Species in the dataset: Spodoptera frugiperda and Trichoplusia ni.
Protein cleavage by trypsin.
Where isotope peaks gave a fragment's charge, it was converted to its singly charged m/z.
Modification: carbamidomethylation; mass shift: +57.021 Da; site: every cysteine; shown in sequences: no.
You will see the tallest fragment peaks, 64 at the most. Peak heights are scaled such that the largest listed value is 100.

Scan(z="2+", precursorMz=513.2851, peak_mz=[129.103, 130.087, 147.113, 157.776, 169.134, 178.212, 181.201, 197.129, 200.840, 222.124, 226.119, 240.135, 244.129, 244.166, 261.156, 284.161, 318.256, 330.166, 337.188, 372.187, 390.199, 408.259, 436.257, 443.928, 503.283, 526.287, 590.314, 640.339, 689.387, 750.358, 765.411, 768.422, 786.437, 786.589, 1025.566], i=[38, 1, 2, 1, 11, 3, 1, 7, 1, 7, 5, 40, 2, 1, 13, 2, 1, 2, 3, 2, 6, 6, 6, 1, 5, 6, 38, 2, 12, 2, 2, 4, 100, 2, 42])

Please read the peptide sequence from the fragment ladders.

In neutral form, the 2+ precursor at m/z 513.2851 has a mass of 1024.556 Da.

y ladder from the C-terminus, baseline water + proton = 19.018:
y1 147.113: +128.095 = K
y2 261.156: +114.043 = N
y3 390.199: +129.043 = E
y4 503.283: +113.084 = L/I
y5 590.314: +87.031 = S
y6 689.387: +99.073 = V
y7 786.437: +97.050 = P
Remaining mass between the last y ion and MH+: 239.13 = an unassigned stretch

Reading the b ions from the N-terminus, with a proton (1.007) as the start:
b? 240.135: +239.128 = an unassigned stretch
b? 337.188: +97.053 = P
b? 436.257: +99.069 = V
b? 765.411: +329.154 = an unassigned stretch
Subtracting water and the last b ion from MH+: 242.14 = maybe E + L/I, or K + N; order not shown

Reading, N- to C-terminus: <239.128>PVSLENK (unresolved stretches are given as masses). I and L are not distinguished.

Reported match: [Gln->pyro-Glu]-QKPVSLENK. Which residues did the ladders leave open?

Gap 239.128 -> [Gln->pyro-Glu]-QK (239.127)
Calculated mass 1024.555 Da; observed 1024.556 Da.

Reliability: confident, 99%
Labelled peaks: 129.10 y1-H2O; 130.09 y1-NH3; 147.11 y1; 169.13 internal PV-CO; 197.13 internal PV; 222.12 b2-H2O; 240.14 b2; 244.13 y2-NH3; 261.16 y2; 284.16 internal PVS; 330.17 internal SLE; 337.19 b3; 372.19 y3-H2O; 390.20 y3; 408.26 a4; 436.26 b4; 503.28 y4; 526.29 internal PVSLE; 590.31 y5; 689.39 y6; 765.41 b7; 768.42 y7-H2O; 786.44 y7; 1025.57 precursor